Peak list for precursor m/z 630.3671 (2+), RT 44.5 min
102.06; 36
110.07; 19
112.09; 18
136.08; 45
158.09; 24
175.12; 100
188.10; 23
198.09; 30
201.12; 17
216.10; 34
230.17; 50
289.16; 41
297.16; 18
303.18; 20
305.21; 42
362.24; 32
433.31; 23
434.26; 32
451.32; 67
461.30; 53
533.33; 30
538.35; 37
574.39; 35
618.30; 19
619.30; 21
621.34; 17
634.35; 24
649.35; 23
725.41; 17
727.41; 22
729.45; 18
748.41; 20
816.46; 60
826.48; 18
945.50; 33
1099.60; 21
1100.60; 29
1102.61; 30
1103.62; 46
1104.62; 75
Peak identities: 175.12 [y(1)+], 289.16 [y(2)+], 727.41 [y(6)+], 826.48 [y(7)+], 434.26 [b(1)+], 533.33 [b(2)+], 729.45 [b(4)+], 158.09 [y(1)-NH3+], 102.06 [immonium E], 112.09 [immonium R-NH3], 305.21 [intact tag]
Top candidate: (tmtpro)-EVPVIENR
Confidence: 0.98
PTMs: a TMTpro tag on the N-terminus
Theoretical neutral mass: 1258.7206 Da
Precursor mass error: -0.7 ppm
Matched intensity: 29%
Bonds covered: 5 of 7
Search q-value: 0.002
Residues whose order the peaks leave open: P3-V4, I5-E6

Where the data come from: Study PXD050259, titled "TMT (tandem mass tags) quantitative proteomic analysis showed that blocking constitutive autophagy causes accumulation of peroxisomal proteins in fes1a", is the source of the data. Sample: Arabidopsis thaliana. Sample conditions: material: seedlings; medium: MS solid medium. Digestion enzyme: trypsin. Measured on Q Exactive HF (HCD).